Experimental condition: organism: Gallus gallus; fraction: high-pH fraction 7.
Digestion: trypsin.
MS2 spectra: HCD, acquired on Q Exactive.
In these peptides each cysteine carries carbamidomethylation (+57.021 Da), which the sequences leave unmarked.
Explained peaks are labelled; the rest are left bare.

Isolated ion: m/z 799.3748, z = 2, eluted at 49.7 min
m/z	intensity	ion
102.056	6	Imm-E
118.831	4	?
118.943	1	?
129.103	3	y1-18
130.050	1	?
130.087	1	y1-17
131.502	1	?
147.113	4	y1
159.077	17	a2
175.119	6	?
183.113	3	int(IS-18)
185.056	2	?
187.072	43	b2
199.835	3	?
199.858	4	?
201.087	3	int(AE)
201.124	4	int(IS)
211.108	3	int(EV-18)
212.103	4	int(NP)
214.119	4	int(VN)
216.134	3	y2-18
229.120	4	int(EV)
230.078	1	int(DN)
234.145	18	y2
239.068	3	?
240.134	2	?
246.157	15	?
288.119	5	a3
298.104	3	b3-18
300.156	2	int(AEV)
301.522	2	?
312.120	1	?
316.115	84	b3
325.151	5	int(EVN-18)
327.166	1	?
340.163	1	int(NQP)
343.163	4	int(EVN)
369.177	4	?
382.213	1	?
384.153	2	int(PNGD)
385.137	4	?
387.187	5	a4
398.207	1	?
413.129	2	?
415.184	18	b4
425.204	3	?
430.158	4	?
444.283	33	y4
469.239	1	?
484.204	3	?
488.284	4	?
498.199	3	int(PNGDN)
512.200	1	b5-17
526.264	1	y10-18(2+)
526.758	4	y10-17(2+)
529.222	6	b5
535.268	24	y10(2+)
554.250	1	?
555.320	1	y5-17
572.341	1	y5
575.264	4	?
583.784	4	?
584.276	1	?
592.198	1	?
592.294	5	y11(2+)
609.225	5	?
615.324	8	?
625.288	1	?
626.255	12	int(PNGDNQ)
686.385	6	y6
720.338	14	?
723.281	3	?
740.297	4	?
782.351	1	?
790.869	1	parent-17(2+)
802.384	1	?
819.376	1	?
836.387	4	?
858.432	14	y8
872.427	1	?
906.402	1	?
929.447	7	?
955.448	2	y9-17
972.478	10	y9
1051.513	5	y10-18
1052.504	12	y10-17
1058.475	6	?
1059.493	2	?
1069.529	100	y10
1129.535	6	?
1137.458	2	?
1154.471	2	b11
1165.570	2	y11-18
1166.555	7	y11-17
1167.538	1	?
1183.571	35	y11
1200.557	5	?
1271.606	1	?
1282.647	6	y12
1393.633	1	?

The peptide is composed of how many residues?
The peptide is 15 residues long.

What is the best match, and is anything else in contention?
DAEVNPNGDNQPISK, 0.99